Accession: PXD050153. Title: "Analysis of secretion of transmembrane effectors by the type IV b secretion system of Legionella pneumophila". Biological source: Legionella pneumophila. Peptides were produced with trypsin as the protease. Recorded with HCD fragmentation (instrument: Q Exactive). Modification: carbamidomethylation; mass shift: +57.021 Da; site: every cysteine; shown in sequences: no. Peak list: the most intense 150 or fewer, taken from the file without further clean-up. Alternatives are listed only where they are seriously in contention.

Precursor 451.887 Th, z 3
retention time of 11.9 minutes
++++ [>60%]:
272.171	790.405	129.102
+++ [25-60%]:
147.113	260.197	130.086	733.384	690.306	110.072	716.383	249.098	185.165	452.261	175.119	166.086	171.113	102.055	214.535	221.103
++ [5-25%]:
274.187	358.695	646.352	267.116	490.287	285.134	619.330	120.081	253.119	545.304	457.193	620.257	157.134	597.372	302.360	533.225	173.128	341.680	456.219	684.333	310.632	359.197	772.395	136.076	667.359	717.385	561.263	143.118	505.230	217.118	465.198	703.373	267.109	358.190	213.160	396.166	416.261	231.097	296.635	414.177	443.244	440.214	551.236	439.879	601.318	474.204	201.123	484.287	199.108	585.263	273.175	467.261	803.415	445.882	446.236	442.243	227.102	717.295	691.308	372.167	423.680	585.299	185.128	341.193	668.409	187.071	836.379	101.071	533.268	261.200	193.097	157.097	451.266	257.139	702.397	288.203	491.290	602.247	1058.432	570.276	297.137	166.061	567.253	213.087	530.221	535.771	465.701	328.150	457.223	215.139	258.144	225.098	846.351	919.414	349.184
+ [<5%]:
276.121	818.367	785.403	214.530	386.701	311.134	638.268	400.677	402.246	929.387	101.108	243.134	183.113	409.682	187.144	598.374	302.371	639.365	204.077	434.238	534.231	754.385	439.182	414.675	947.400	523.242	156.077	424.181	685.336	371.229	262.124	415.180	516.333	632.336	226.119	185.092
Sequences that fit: {"EHFHSPETEIK": "99%"}
Mods: none | Monoisotopic mass: 1352.6361 Da | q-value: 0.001 | Species: Legionella pneumophila | Precursor neutral mass: 1352.639 Da
Matched peaks: 101.108 K immonium, 102.055 a1, 110.072 H immonium, 120.081 F immonium, 129.102 y1-H2O, 130.086 y1-NH3, 147.113 y1, 249.098 b2-H2O, 260.197 y2, 261.200 y2 M+1, 267.109 b2, 267.116 b4-H2O 2+, 276.121 b4 2+, 310.632 b5-H2O 2+, 311.134 b5-H2O 2+ M+1, 328.150 internal-PET, 358.695 y6 2+, 359.197 y6 2+ M+1, 371.229 y3-H2O, 372.167 internal-FHS, 396.166 b3-H2O, 414.177 b3, 415.180 internal-SPET, 423.680 b7-H2O 2+, 424.181 b7-H2O 2+ M+1, 445.882 precursor-H2O 3+, 457.193 internal-PETE, 474.204 b8-H2O 2+, 490.287 y4, 491.290 y4 M+1, 523.242 a4, 533.225 b4-H2O, 534.231 b4-H2O M+1, 551.236 b4, 570.276 internal-PETEI, 601.318 y5-H2O, 619.330 y5, 620.257 b5-H2O, 638.268 b5, 716.383 y6, 717.385 y6 M+1, 785.403 y7-H2O, 803.415 y7, 846.351 b7-H2O, 947.400 b8-H2O